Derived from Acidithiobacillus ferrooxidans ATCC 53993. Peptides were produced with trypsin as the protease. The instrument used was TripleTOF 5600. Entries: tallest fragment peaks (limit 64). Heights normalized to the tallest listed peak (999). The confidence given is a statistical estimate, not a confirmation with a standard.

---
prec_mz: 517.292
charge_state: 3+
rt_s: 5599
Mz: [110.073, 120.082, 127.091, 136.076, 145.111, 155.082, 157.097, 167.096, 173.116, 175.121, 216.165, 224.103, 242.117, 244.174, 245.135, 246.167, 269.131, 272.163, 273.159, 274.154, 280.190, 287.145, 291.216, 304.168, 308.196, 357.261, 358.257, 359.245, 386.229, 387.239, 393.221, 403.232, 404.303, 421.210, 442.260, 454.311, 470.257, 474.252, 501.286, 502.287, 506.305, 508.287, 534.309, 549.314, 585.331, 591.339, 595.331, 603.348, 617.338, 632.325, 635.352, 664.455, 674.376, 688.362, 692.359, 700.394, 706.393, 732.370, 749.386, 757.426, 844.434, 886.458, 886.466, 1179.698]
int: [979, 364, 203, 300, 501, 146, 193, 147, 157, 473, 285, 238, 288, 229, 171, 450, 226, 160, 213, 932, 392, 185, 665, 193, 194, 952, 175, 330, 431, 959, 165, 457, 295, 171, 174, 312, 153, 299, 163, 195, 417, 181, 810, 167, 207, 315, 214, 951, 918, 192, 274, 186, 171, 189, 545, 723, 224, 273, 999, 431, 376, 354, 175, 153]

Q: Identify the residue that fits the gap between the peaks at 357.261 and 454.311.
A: Gap of 97.050 observed, consistent with residue mass 97.053 for proline (P).

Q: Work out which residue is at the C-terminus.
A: Arginine (R).

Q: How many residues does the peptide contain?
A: Residues: 13.

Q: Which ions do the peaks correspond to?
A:
175.121	y(1) +R
508.287	y(4) +LGY
595.331	y(5) +S
692.359	y(6) +P
749.386	y(7) +G
886.458	y(8) +H
244.174	b(1) +(itraq4)-V
357.261	b(2) +L
454.311	b(3) +P
664.455	b(5) +PI
732.370	y(7)-NH3
308.196	internal LPP
421.210	internal SLGY
110.073	imm. H
136.076	imm. Y
145.111	whole tag

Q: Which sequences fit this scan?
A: (itraq4)-VLPPIHGPSLGYR
How sure: fairly confident

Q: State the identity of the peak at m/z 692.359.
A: m/z 692.359 represents y(6), namely the last 6 residues (PSLGYR), charge 1+.

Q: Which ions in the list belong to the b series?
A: b1, b2, b3 and b5.